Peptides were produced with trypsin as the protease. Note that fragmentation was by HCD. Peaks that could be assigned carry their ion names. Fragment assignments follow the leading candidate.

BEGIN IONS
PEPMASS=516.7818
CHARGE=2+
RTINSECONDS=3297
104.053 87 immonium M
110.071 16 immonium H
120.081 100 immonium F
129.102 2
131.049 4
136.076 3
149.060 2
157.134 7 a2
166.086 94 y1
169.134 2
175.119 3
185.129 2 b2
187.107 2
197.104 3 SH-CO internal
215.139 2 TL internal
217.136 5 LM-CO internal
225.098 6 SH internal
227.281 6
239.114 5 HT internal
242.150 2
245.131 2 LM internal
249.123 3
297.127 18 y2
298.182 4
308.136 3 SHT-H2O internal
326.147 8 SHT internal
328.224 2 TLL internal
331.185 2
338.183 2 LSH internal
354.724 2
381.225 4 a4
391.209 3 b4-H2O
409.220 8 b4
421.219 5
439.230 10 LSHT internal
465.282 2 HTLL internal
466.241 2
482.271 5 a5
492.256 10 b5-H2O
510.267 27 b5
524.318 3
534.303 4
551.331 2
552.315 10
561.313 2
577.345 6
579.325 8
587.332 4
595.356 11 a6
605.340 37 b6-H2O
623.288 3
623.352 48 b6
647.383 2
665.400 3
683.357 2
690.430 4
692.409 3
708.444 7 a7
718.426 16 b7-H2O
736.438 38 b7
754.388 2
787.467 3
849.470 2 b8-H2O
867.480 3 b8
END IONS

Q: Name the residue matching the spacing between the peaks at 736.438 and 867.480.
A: Here the gap is 131.042, a match for methionine (M) with its residue mass of 131.040.

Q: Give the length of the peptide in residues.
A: A total of 9 residues.

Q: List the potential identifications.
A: ALSHTLLMF - 0.99

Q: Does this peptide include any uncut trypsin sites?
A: No site was missed.

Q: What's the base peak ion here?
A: The peak at m/z 120.081 belongs to immonium F, i.e. the immonium ion of phenylalanine.

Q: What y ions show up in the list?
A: y1 and y2.